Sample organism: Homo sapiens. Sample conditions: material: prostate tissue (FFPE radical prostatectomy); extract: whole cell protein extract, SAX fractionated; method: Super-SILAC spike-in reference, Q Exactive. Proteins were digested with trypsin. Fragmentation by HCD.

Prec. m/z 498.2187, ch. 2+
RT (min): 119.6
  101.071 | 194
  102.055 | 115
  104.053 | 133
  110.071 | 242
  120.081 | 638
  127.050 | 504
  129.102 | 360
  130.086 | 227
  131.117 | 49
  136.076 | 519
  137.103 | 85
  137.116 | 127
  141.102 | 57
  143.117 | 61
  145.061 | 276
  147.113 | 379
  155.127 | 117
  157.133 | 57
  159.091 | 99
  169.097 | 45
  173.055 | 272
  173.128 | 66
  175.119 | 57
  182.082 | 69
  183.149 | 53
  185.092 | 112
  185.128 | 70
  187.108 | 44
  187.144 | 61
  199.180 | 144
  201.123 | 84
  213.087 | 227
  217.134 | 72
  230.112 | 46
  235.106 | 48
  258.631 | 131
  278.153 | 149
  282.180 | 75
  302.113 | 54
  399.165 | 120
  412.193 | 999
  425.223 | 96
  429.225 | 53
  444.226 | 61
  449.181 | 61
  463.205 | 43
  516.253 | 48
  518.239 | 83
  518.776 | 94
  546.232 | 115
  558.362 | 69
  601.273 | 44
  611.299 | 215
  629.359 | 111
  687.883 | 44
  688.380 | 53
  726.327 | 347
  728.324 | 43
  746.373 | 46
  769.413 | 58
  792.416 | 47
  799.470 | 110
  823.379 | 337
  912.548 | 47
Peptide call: GDPN(+0.98)WFMK
Probability correct: 0.99
Runners-up: nothing close
Modifications: deamidation on N4
Chemical formula: C46H62N10O13S
Calculated monoisotopic mass: 994.4219 Da
Error: +1.0 ppm
Source protein: Transgelin (TAGLN, Q01995)
Position in protein: 147-154
Observed mass: 994.423 Da
Annotated peaks:
imm M	104.05
imm F	120.08
y1-H2O	129.10
y1-NH3	130.09
a2	145.06
y1	147.11
imm W	159.09
b2	173.06
int. DP-CO	185.09
int. DP	213.09
y2	278.15
int. N(+0.98)W	302.11
int. PN(+0.98)W	399.17
y6++	412.19
y3	425.22
int. N(+0.98)WF	449.18
int. PN(+0.98)WF	546.23
y4	611.30
y5	726.33
y6	823.38